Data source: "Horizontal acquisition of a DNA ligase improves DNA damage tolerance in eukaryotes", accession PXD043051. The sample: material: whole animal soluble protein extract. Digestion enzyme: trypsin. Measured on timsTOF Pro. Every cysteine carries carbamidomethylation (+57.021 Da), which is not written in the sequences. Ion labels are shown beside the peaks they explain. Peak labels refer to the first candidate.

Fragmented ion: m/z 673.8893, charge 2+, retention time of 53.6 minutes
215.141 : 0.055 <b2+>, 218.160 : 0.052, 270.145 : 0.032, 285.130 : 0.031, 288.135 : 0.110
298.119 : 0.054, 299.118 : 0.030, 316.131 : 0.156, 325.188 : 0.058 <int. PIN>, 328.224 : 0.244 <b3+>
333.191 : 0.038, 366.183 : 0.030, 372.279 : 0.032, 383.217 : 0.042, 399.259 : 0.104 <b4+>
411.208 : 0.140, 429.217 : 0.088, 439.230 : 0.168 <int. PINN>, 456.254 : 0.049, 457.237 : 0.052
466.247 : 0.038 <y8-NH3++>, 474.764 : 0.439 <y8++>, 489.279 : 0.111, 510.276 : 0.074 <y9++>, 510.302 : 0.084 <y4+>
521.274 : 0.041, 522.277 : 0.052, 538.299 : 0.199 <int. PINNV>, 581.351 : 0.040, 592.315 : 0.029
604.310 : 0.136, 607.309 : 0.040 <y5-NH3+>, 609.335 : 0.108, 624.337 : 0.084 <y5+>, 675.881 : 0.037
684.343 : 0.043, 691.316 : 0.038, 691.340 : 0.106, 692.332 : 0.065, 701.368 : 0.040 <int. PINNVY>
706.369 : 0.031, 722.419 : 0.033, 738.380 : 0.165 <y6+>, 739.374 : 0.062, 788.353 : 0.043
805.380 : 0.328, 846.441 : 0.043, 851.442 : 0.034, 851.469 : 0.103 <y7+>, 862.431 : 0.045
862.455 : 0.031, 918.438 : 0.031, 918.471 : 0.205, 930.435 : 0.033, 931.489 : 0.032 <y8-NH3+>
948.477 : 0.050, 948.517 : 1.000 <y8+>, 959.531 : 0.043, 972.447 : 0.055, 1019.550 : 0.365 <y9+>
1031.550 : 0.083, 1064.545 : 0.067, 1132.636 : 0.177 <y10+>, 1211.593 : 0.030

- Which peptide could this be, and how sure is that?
  TLLAPINNVYTK
Confidence in the match: almost certain